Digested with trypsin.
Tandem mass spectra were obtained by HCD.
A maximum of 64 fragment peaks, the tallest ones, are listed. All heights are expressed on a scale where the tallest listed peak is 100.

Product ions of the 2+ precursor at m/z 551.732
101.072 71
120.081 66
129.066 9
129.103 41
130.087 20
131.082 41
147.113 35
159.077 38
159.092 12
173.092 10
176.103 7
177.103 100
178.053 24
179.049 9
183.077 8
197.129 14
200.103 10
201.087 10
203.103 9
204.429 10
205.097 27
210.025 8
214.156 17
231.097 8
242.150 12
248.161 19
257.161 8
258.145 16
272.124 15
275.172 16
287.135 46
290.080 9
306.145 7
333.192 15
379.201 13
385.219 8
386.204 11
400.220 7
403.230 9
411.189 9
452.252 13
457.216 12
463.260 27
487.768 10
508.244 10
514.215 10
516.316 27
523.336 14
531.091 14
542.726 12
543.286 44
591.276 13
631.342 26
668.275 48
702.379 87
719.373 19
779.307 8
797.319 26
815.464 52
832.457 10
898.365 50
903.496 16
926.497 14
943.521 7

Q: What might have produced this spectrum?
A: GFTEC[+57.0215]EMTK
Confidence in the match: 0.99

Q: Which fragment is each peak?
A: 120.081 is immonium F, 129.103 is y1-18, 130.087 is y1-17, 147.113 is y1, 177.103 is a2, 205.097 is b2, 248.161 is y2, 306.145 is b3, 379.201 is y3, 508.244 is y4, 514.215 is y8-18^2, 542.726 is prec-18^2, 668.275 is y5, 779.307 is y6-18, 797.319 is y6, 898.365 is y7
Probable co-eluting peptide: EAALKEEWK, 2+, precursor 552.29. Ions: 201.087 is b2, 272.124 is b3, 333.192 is y2, 591.276 is y4, 719.373 is y5, 832.457 is y6, 903.496 is y7